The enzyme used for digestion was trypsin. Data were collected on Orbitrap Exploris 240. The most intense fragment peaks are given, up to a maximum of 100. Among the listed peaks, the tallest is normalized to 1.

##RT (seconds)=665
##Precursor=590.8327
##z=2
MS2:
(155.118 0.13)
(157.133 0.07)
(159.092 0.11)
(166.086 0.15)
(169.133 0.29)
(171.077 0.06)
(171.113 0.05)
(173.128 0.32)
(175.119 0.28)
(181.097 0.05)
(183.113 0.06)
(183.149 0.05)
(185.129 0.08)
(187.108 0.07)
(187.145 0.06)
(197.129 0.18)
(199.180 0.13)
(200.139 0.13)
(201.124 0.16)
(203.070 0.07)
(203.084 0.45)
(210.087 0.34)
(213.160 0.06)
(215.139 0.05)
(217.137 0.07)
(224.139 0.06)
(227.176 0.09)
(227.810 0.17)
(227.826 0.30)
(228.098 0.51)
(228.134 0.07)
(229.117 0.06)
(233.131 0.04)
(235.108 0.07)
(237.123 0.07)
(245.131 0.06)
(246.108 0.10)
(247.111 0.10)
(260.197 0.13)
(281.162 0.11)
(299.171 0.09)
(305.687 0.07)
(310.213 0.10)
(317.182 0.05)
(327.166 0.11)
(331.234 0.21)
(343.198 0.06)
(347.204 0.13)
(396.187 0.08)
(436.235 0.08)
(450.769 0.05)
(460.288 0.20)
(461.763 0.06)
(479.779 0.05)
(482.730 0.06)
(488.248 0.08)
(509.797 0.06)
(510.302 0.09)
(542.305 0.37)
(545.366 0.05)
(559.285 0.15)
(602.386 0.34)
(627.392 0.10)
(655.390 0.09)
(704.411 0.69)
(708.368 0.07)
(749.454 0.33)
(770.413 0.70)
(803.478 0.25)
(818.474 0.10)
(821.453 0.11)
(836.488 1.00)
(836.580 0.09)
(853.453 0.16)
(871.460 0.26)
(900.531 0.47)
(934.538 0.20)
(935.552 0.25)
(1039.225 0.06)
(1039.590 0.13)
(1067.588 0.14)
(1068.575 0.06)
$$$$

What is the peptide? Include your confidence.
GSTVSFGTIALK, probability 99%

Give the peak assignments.
228.098 -> b_3-H2O, 246.108 -> b_3, 260.197 -> y_2, 327.166 -> b_4-H2O, 331.234 -> y_3, 343.198 -> int GTIA, 509.797 -> y_10-H2O++, 545.366 -> y_5, 602.386 -> y_6, 749.454 -> y_7, 818.474 -> y_8-H2O, 836.488 -> y_8, 935.552 -> y_9

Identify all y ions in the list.
y2, y3, y5, y6, y7, y8 and y9.

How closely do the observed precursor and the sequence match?
Since the calculated m/z is 590.8322, the error works out to +0.8 ppm.